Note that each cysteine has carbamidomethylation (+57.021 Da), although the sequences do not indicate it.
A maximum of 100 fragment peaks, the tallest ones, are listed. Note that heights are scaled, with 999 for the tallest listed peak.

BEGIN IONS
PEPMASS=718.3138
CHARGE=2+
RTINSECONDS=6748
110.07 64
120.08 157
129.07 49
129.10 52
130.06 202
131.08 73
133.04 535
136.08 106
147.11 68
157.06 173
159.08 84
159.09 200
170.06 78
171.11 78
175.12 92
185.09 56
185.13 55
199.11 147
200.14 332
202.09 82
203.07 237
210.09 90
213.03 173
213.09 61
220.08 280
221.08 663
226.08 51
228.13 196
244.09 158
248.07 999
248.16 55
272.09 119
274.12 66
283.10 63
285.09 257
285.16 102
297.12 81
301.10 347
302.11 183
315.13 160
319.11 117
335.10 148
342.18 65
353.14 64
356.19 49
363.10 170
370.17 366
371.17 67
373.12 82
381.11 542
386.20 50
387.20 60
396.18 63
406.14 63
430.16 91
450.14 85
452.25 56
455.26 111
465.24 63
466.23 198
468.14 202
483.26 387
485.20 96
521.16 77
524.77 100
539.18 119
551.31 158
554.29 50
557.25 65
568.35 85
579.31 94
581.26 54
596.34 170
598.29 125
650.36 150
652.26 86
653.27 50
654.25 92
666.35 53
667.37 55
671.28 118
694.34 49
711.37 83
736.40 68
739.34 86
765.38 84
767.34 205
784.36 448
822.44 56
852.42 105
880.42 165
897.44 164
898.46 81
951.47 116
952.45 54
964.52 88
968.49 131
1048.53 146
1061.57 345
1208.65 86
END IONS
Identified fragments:
221.08: y_2
381.11: y_3
468.14: y_4
539.18: y_5
652.26: y_6
302.11: b_2
671.28: b_6
784.36: b_7
897.44: b_8
968.49: b_9
203.07: y_2-H2O
363.10: y_3-H2O
521.16: y_5-H2O
653.27: b_6-H2O
654.25: b_6-NH3
767.34: b_7-NH3
880.42: b_8-NH3
951.47: b_9-NH3
274.12: a_2
285.16: int GNL
301.10: int ASC-H2O
319.11: int ASC
335.10: int SCS
370.17: int PTGN
483.26: int PTGNL
596.34: int PTGNLL
133.04: imm. C(cam)
159.09: imm. W
Call: WDPTGNLLASCSD (0.99)
Bonds covered: 7 of 12
Organism: Mus musculus
Measured neutral mass: 1434.613 Da
Cleavage: one end was not made by the enzyme
Order not fixed by the main ion series: W1-D2, P3-N6, S12-D13

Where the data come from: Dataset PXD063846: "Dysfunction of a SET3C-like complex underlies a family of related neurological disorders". Sampled organism(s): Mus musculus. The sample: strain: Flp-In T-REx 293; material: cells; genotype: TBLR1 knockout; treatment: bait: wild-type TBLR1-mCherry. Enzyme used for proteolysis: trypsin. The peptide ions were fragmented by HCD.